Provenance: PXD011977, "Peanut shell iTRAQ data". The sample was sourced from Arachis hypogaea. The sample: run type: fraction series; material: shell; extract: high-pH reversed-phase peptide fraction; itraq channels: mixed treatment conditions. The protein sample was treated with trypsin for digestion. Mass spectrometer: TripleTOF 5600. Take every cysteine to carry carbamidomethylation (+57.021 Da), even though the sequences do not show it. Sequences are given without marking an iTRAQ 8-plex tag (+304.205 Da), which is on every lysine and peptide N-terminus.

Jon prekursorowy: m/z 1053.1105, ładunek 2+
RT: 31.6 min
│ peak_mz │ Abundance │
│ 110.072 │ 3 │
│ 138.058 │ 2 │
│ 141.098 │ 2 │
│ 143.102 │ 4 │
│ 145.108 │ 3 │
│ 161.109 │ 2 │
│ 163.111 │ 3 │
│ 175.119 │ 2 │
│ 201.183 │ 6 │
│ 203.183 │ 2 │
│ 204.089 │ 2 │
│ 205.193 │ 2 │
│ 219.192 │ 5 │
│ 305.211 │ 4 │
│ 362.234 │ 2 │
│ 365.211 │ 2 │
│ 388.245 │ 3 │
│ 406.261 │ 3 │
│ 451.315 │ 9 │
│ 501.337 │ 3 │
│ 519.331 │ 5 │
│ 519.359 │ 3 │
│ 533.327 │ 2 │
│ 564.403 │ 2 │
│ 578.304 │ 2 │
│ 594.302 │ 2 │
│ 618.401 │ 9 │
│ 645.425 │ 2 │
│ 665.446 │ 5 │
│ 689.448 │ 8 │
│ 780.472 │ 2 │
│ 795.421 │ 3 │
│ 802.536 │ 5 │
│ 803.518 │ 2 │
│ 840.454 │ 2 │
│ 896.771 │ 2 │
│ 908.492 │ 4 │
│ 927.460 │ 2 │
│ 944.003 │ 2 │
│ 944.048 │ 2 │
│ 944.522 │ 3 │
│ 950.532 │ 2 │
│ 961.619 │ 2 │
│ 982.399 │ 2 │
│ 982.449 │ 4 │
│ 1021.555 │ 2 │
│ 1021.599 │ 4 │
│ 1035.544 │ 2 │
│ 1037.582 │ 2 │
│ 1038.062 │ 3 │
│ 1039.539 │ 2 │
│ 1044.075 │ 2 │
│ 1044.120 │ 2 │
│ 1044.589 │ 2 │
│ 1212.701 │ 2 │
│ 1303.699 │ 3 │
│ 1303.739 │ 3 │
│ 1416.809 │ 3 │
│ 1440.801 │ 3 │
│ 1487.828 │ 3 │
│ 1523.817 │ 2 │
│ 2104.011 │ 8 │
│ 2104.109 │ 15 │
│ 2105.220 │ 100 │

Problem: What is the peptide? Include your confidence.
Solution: TLVAIGTHDLDTLK
Match confidence: 99%

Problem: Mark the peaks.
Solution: H immonium = 110.07; cleaved tag = 305.21; b1 = 406.26; y1 = 451.32; b2-H2O = 501.34; y2 = 564.40; b3 = 618.40; y3 = 665.45; b4 = 689.45; y4 = 780.47; b5 = 802.54; parent-H2O^2 = 1044.12; b9 = 1212.70; y9 = 1303.70; y10 = 1416.81; b11 = 1440.80; y11 = 1487.83; b12-H2O = 1523.82

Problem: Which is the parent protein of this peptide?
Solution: phenylalanine--tRNA ligase (Ahy_A01g000278, A0A445EJS6), residues 158 to 171 (not unique: other genes encoding it, 1).

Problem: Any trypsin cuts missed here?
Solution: There are none.